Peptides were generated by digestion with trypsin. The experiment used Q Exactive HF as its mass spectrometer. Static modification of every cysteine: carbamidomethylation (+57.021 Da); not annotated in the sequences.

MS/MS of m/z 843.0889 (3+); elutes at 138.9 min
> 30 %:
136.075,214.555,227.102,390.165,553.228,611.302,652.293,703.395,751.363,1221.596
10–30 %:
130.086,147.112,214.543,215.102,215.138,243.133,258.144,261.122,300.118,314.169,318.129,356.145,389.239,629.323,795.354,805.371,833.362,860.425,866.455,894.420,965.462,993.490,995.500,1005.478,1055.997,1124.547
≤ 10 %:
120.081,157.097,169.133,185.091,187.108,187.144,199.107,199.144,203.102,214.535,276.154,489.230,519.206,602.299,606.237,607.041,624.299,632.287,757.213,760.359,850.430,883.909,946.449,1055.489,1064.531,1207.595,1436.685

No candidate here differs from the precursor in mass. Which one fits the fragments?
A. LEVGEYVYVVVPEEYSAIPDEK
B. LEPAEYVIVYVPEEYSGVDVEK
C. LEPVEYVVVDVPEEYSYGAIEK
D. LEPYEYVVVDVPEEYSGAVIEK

D, LEPYEYVVVDVPEEYSGAVIEK. In terms of matched b and y ions, the counts are 4 for A, 4 for B, 5 for C and 15 for D.

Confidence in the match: 0.99
Labelled peaks:
1221.596 → y11
611.302 → y11^2+
227.102 → int. EP
703.395 → y7
652.293 → int. PYEYV
751.363 → int. PYEYVV
553.228 → int. PYEY
136.075 → immonium Y
390.165 → int. EPY
894.420 → b7
356.145 → int. PEE
215.138 → a2
995.500 → y9
795.354 → b6
243.133 → b2
866.455 → y8
147.112 → y1
1124.547 → y10
993.490 → b8
389.239 → y3
215.102 → int. VD
314.169 → int. VVD
130.086 → y1-NH3
261.122 → int. PY
258.144 → y2-H2O
199.107 → int. EP-CO
602.299 → y11-H2O^2+
187.108 → int. VD-CO
199.144 → int. VV
1207.595 → b10
606.237 → int. PEEYS
519.206 → int. EPYE
276.154 → y2
632.287 → b5